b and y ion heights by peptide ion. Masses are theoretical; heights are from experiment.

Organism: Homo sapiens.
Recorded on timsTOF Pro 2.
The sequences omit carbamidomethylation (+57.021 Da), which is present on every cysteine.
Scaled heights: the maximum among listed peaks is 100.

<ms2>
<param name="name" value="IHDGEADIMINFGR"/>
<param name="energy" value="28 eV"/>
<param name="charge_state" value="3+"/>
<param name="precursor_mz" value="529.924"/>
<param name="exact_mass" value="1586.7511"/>
<masses>312.143 366.177 379.209 493.252 552.241 606.336 623.278 737.376 738.305 850.460 851.389 982.430</masses>
<heights>42 8 49 83 19 100 9 22 45 8 9 9</heights>
<ann>"b6++" "b3" "y3" "y4" "b5" "y5" "b6" "y6" "b7" "y7" "b8" "b9"</ann>
</ms2>

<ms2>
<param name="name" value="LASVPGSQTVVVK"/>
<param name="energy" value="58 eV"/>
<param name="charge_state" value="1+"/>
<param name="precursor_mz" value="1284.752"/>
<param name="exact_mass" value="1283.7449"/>
<masses>371.229 444.318 612.335 673.424 740.394 760.456 841.441 914.531 940.510 1039.578 1100.631 1138.647 1171.668</masses>
<heights>67 43 71 30 30 70 29 53 97 100 67 61 78</heights>
<ann>"b4" "y4" "b7" "y6" "b8" "y7" "b9" "y9" "b10" "b11" "y11" "b12" "y12"</ann>
</ms2>

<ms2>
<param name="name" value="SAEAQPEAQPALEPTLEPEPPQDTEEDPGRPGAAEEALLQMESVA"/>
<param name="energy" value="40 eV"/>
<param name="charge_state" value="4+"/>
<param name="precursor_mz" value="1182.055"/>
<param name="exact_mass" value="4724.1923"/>
<masses>276.155 359.156 487.215 536.238 664.297 713.310 777.381 836.422 912.406 961.502 970.973 1150.539 1193.580 1322.622 1369.135 1482.182 1653.770</masses>
<heights>69 14 62 90 32 53 31 100 13 51 44 71 67 59 26 64 31</heights>
<ann>"y3" "b4" "b5" "y5" "y6" "b7" "y7" "y16++" "b9" "y9" "y19++" "y22++" "b12" "b13" "y26++" "y28++" "y31++"</ann>
</ms2>

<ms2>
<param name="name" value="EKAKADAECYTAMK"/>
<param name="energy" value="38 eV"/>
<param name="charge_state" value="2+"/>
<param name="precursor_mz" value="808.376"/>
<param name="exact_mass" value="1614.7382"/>
<masses>278.153 457.277 528.314 643.341 773.332 902.375 973.412 1159.476 1287.571 1338.599</masses>
<heights>40 19 46 19 46 44 19 19 23 100</heights>
<ann>"y2" "b4" "b5" "b6" "y6" "y7" "y8" "y10" "y11" "b12"</ann>
</ms2>

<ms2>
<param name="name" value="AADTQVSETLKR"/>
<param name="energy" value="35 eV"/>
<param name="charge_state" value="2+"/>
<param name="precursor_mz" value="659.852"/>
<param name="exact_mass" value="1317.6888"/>
<masses>303.214 359.156 416.298 487.215 517.346 586.283 646.388 733.420 832.489 960.547 1061.595 1176.622</masses>
<heights>21 15 36 26 11 15 11 100 43 13 6 20</heights>
<ann>"y2" "b4" "y3" "b5" "y4" "b6" "y5" "y6" "y7" "y8" "y9" "y10"</ann>
</ms2>

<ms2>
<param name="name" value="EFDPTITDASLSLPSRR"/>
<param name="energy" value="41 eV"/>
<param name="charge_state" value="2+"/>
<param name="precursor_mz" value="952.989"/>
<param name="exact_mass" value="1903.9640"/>
<masses>392.145 515.305 590.246 703.330 715.421 986.574</masses>
<heights>100 17 17 45 93 17</heights>
<ann>"b3" "y4" "b5" "b6" "y6" "y9"</ann>
</ms2>

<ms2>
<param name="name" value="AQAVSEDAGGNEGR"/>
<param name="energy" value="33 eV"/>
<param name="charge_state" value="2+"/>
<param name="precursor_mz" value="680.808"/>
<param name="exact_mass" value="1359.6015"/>
<masses>271.140 361.183 370.208 457.241 532.247 589.269 660.306 772.347 775.333 904.375 991.408 1090.476 1161.513</masses>
<heights>97 57 41 65 48 55 81 22 55 48 100 56 75</heights>
<ann>"b3" "y3" "b4" "b5" "y5" "y6" "y7" "b8" "y8" "y9" "y10" "y11" "y12"</ann>
</ms2>

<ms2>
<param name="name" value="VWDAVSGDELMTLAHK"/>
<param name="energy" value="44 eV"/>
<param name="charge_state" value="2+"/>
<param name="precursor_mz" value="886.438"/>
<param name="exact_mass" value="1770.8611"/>
<masses>284.172 286.155 355.209 401.182 468.293 472.219 569.341 571.287 658.320 700.381 715.341 813.465 942.508 959.411 1057.535 1114.556 1201.588 1300.657 1371.694 1486.721 1488.704 1672.800</masses>
<heights>16 36 84 77 52 100 33 52 7 27 17 28 16 17 15 29 57 27 33 16 19 19</heights>
<ann>"y2" "b2" "y3" "b3" "y4" "b4" "y5" "b5" "b6" "y6" "b7" "y7" "y8" "b9" "y9" "y10" "y11" "y12" "y13" "y14" "b14" "y15"</ann>
</ms2>

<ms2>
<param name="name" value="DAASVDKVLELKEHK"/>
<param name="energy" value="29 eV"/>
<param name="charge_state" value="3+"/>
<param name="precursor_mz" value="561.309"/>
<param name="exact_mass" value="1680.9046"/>
<masses>284.172 345.140 413.214 448.764 541.309 559.236 619.859 654.393 669.393 687.331 712.909 748.428 783.436 786.399 896.520 995.588</masses>
<heights>54 56 14 100 61 29 50 71 92 31 61 31 66 25 77 79</heights>
<ann>"y2" "b4" "y3" "y7++" "y4" "b6" "y10++" "y5" "y11++" "b7" "y12++" "y13++" "y6" "b8" "y7" "y8"</ann>
</ms2>

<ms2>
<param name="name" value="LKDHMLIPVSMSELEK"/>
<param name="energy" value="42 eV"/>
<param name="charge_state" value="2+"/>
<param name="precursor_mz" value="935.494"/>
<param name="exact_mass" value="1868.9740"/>
<masses>494.272 518.282 605.314 625.313 738.397 823.387 851.481 1019.508 1245.676 1628.802</masses>
<heights>13 64 12 26 29 17 100 28 52 12</heights>
<ann>"b4" "y4" "y5" "b5" "b6" "y7" "b7" "y9" "y11" "y14"</ann>
</ms2>

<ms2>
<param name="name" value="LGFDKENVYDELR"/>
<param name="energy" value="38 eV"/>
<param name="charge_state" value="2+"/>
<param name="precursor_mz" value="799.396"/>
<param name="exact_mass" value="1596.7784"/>
<masses>288.203 417.246 433.208 532.273 561.303 690.346 695.336 794.404 804.389 903.457 908.447 1037.490 1066.520 1165.585 1181.547 1280.612 1310.590</masses>
<heights>48 44 45 100 94 67 12 34 37 12 21 69 61 53 51 11 34</heights>
<ann>"y2" "y3" "b4" "y4" "b5" "b6" "y5" "y6" "b7" "b8" "y7" "y8" "b9" "y9" "b10" "y10" "b11"</ann>
</ms2>

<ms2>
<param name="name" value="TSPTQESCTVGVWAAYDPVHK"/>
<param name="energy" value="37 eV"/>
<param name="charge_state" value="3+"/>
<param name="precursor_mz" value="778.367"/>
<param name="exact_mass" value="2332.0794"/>
<masses>284.172 379.695 383.240 387.187 415.214 450.732 480.293 543.772 595.320 621.817 644.289 758.383 801.890 829.420 900.457 973.957 1073.007 1086.537 1091.467 1148.489 1185.605 1242.627 1247.557 1602.773</masses>
<heights>18 20 29 29 20 36 29 19 32 23 15 68 36 52 100 38 48 29 7 8 21 35 15 23</heights>
<ann>"y2" "y6++" "y3" "b4" "y7++" "y8++" "y4" "y9++" "y5" "y11++" "b6" "y6" "y14++" "y7" "y8" "y17++" "y19++" "y9" "b10" "b11" "y10" "y11" "b12" "y14"</ann>
</ms2>

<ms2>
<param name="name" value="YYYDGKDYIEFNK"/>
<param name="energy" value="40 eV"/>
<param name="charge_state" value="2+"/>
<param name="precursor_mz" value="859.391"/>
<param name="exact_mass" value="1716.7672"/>
<masses>327.134 408.224 490.197 537.267 605.224 650.351 813.414 905.368 928.441 1068.431 1113.557 1181.515 1228.584 1391.648</masses>
<heights>71 12 14 79 46 36 74 14 40 35 43 100 69 14</heights>
<ann>"b2" "y3" "b3" "y4" "b4" "y5" "y6" "b7" "y7" "b8" "y9" "b9" "y10" "y11"</ann>
</ms2>

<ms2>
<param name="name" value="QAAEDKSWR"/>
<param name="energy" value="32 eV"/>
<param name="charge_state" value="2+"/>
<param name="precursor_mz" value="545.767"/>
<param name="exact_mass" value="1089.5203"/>
<masses>448.230 576.325 691.352 820.395 891.432 962.469</masses>
<heights>100 12 41 40 54 79</heights>
<ann>"y3" "y4" "y5" "y6" "y7" "y8"</ann>
</ms2>